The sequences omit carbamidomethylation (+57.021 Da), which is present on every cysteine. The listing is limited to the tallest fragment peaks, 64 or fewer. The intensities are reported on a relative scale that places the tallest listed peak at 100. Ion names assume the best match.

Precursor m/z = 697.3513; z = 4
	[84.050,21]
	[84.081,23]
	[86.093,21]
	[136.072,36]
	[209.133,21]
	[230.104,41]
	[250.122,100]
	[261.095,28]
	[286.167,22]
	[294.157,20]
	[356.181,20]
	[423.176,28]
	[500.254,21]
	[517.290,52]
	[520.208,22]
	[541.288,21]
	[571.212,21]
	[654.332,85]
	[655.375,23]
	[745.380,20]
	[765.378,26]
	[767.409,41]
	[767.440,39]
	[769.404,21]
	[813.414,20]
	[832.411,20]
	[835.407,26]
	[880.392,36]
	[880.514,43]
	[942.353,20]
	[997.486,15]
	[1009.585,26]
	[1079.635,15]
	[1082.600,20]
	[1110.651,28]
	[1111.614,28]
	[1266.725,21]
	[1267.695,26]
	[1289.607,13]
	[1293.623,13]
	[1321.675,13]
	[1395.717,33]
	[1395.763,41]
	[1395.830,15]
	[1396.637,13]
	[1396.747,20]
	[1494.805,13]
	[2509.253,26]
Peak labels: y5 (654.332); y6 (767.409); y7 (880.514); y12 (1395.717); y13 (1494.805); y21(3+) (813.414); y22 (2509.253); y4-NH3 (500.254); a2 (250.122); K-NH3 immonium (84.081); L/I immonium (86.093)
What it could be:
1) NYAQEELDSNKVEGVTEILHVNER | 0.90
Monoisotopic mass: 2785.3519 Da
Precursor mass error: +8.7 ppm
Share of listed intensity explained: 32%
Cleavages seen: 7 of 23
Protein match: Ribonuclease J (rnj, P56185)
Protein's organism: Helicobacter pylori
Neutral mass: 2785.376 Da
Order not fixed by the main ion series: N1-Y2, Q4-K11, E13-E17, H20-R24

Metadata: The sample: organism: Helicobacter pylori. Protease for the digest: trypsin.